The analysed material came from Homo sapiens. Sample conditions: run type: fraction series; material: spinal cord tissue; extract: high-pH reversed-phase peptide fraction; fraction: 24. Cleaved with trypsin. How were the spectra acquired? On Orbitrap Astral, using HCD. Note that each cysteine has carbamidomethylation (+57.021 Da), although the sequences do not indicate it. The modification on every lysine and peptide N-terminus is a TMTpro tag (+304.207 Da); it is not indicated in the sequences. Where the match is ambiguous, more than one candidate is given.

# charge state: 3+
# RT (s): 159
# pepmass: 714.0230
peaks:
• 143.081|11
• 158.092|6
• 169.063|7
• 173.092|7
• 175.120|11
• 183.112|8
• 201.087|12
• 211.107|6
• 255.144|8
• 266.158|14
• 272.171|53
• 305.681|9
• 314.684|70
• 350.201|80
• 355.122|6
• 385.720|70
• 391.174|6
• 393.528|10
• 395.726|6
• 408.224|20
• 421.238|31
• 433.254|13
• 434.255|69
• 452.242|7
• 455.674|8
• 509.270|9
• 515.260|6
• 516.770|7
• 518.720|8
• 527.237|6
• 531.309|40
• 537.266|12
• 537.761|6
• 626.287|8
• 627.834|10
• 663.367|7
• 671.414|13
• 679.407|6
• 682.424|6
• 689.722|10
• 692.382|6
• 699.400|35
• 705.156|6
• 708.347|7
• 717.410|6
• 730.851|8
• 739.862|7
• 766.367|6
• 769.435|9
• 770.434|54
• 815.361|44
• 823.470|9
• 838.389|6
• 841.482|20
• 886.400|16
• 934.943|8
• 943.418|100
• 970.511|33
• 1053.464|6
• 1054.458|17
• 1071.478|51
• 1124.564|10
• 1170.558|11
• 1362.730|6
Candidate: EPPAAAEVQGAGNENEPR (almost certain, 99%)
PTMs: only the fixed ones
Error: -2.1 ppm
Intensity explained: 57%
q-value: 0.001
Taxon: Homo sapiens
Order not fixed by the main ion series: P3-A4, G12-E14, N15-E16
Assignments:
943.418 → y(9)
434.255 → b(1)
770.434 → b(5)
272.171 → y(2)
1071.478 → y(10)
815.361 → y(7)
531.309 → b(2)
699.400 → b(4)
970.511 → b(7)
408.224 → internal PPAAA
841.482 → b(6)
1054.458 → y(10)-NH3
886.400 → y(8)
201.087 → internal AE
537.266 → internal PPAAAE
1170.558 → y(11)
175.120 → y(1)
143.081 → internal AA
823.470 → b(6)-H2O
626.287 → y(5)-H2O
255.144 → y(2)-NH3
173.092 → internal AE-CO
708.347 → parent-NH3^3
158.092 → y(1)-NH3
527.237 → y(10)-H2O^2
515.260 → y(4)
1053.464 → y(10)-H2O